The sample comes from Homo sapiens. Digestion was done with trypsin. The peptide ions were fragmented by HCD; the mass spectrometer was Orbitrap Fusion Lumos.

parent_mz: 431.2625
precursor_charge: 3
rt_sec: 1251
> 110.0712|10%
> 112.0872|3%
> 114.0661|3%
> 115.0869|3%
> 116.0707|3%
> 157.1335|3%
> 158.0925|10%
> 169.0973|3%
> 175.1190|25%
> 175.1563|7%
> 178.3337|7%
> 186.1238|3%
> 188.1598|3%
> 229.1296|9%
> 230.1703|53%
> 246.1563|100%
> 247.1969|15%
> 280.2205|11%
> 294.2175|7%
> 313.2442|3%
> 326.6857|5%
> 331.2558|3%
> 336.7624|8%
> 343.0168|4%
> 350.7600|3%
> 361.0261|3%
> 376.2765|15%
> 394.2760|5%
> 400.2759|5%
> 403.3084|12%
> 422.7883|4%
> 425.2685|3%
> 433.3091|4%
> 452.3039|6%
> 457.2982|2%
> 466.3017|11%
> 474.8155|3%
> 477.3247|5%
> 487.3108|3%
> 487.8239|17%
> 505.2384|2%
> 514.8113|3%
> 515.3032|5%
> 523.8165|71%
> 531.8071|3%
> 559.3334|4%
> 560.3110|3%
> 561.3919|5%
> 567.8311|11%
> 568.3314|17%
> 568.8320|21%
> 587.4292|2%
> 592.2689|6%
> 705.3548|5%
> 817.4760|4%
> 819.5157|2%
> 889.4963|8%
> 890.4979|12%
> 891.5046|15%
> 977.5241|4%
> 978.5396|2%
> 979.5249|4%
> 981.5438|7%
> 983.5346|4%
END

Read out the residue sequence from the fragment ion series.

The 3+ precursor at m/z 431.2625 corresponds to a neutral mass of 1290.766 Da.

y ions read from the C-terminal end; the starting point is water plus a proton (19.018):
y1 175.1190: +156.1012 = R
y2 246.1563: +71.0373 = A
y(n) 505.2384: +259.0821 = perhaps C(+57.02) + V, or M + Q (order unknown)
y(n) 592.2689: +87.0305 = S
y(n) 705.3548: +113.0859 = L/I
Step from the last y ion to MH+: 586.42 = K(+229.16) with the terminal +229.16

Putting the steps together: (+229.16)-K(+229.16)LS[gap 259.0821]AR. This is not a full sequence. I and L are not distinguished.

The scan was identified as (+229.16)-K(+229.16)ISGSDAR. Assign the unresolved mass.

259.0821: GSD, 259.080 by calculation
Whole peptide: calculated 1290.766 Da, measured 1290.766.

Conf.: 99%
Assignments: {"112.0872": "imm R-NH3", "158.0925": "y1-NH3", "175.1190": "y1", "229.1296": "y2-NH3", "230.1703": "cleaved tag", "246.1563": "y2", "294.2175": "b1++", "350.7600": "b2++", "394.2760": "b3++", "422.7883": "b4++", "457.2982": "b5-H2O++", "466.3017": "b5++", "505.2384": "y5", "514.8113": "b6-H2O++", "515.3032": "b6-NH3++", "523.8165": "b6++", "559.3334": "b7++", "587.4292": "b1", "592.2689": "y6", "705.3548": "y7"}